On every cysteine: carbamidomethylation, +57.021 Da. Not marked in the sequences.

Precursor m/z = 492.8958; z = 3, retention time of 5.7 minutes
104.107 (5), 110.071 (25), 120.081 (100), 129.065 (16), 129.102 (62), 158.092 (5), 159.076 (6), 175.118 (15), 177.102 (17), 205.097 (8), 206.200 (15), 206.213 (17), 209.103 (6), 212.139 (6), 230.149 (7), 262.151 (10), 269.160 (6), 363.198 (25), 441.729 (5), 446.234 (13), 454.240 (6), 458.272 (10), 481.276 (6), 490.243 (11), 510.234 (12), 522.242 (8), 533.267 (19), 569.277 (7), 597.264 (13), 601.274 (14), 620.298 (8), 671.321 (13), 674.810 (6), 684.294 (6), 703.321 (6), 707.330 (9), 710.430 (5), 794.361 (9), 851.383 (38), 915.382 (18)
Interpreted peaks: 175.12 = y1 | 262.15 = y2 | 363.20 = y3 | 510.23 = y4 | 597.26 = y5 | 684.29 = y6 | 915.38 = y9 | 522.24 = y10 2+ | 601.27 = y12 2+ | 674.81 = y13 2+ | 703.32 = y14 2+ | 129.07 = b2 | 158.09 = y1-NH3 | 446.23 = y4-CH4SO | 533.27 = y5-CH4SO | 620.30 = y6-CH4SO | 707.33 = y7-CH4SO | 794.36 = y8-CH4SO | 851.38 = y9-CH4SO | 490.24 = y10-CH4SO 2+ | 569.28 = y12-CH4SO 2+ | 671.32 = y14-CH4SO 2+ | 159.08 = GT internal | 177.10 = GF-CO internal | 205.10 = GF internal | 212.14 = TK-H2O internal | 230.15 = TK internal | 120.08 = F immonium
Plausible peptides:
* AGFGTKGSSSSM[Oxidation]TSR (99%)
Mods: oxidation on M12
Elemental formula: C58H97N19O24S
Error: -1.3 ppm
Explained intensity: 72%
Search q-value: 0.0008
Taxon: Mus musculus
Residues whose order the peaks leave open: G4-T5, G7-S9

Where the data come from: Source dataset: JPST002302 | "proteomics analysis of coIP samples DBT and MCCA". Sample species: Mus musculus. The sample: genotype: wild type; treatment: anti-MCCA antibody pull-down. enzyme=trypsin. Precursors were fragmented using HCD; instrument: Q Exactive.